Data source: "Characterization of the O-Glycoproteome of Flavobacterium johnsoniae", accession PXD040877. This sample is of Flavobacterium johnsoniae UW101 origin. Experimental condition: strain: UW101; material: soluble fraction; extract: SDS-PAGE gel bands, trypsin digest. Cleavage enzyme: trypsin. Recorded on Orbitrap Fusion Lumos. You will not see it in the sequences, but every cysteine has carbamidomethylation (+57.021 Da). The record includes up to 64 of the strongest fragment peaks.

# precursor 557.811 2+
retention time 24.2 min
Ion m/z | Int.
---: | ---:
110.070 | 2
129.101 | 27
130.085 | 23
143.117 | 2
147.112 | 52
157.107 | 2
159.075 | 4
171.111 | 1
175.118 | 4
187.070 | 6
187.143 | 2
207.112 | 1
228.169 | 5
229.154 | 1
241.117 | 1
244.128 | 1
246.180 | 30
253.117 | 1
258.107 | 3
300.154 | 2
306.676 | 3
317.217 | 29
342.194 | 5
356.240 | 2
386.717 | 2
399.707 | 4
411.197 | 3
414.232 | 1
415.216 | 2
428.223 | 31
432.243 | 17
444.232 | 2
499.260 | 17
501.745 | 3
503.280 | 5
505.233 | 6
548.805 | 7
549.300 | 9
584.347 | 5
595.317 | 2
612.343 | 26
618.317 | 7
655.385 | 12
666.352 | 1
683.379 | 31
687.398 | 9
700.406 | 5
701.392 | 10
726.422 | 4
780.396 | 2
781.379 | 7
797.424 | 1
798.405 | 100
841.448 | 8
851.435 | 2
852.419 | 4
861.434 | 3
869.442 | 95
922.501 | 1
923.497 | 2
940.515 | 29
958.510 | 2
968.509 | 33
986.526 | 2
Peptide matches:
1. RGVDALAN(+0.98)AVK (very high, 99%)
Molecular formula: C47H83N15O16
Explained intensity: 91%
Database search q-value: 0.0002
Neutral mass: 1113.607 Da
Residues the ladder does not order: G2-D4
Peak identities:
y1-18	129.101
y1-17	130.085
int AV-28	143.117
y1	147.112
int DA-28	159.075
int AV	171.111
int DA	187.070
y2-18	228.169
y2-17	229.154
y2	246.180
int AN(+0.98)A	258.107
int DAL	300.154
b6^2+	306.676
y3	317.217
b7^2+	342.194
b8^2+	399.707
b4-17	411.197
y4-18	414.232
y4-17	415.216
b4	428.223
y4	432.243
b5	499.260
y5	503.280
prec-18^2+	548.805
prec-17^2+	549.300
a6	584.347
b6-17	595.317
b6	612.343
a7	655.385
b7-17	666.352
b7	683.379
y7	687.398
b8-18	780.396
b8-17	781.379
b8	798.405
a9	841.448
b9-18	851.435
b9-17	852.419
b9	869.442
a10	940.515
y10	958.510
b10	968.509